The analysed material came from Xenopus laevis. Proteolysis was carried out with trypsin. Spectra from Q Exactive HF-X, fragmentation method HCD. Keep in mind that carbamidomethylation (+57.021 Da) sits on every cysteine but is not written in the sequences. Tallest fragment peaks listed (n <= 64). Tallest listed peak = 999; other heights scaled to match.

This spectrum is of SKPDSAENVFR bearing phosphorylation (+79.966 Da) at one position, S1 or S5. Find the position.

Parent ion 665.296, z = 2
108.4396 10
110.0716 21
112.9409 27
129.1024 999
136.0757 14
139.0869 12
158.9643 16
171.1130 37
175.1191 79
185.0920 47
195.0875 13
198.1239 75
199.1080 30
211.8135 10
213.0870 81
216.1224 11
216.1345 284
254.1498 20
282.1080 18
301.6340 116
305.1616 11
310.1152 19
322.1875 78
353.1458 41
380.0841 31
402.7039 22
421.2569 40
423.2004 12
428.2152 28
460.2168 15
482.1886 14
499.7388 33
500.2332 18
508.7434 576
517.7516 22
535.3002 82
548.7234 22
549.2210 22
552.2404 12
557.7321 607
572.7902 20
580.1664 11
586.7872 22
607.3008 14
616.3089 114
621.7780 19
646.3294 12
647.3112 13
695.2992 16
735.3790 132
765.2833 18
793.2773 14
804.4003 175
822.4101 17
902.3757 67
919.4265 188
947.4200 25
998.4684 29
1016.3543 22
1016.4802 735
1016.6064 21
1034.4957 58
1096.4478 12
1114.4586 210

Localized to S5: SKPDS[Phospho]AENVFR. The fragment evidence, b2 at 216.1345, y9++ at 557.7321 and y9 at 1114.4586, agrees with S5 but not with S1.

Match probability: 99%
Fragment annotation: 175.1191 y1, 185.0920 int PD-CO, 198.1239 b2-H2O, 199.1080 b2-NH3, 213.0870 int PD, 216.1345 b2, 305.1616 y2-NH3, 322.1875 y2, 380.0841 int PDS[Phospho], 402.7039 y7-H3PO4++, 421.2569 y3, 428.2152 b4, 460.2168 y8-H3PO4++, 508.7434 y9-H3PO4++, 535.3002 y4, 548.7234 y9-H2O++, 549.2210 y9-NH3++, 557.7321 y9++, 572.7902 y10-H3PO4++, 580.1664 int PDS[Phospho]AE, 616.3089 precursor-H3PO4++, 621.7780 y10++, 646.3294 y5-H2O, 647.3112 y5-NH3, 735.3790 y6, 804.4003 y7-H3PO4, 902.3757 y7, 919.4265 y8-H3PO4, 1016.4802 y9-H3PO4, 1096.4478 y9-H2O, 1114.4586 y9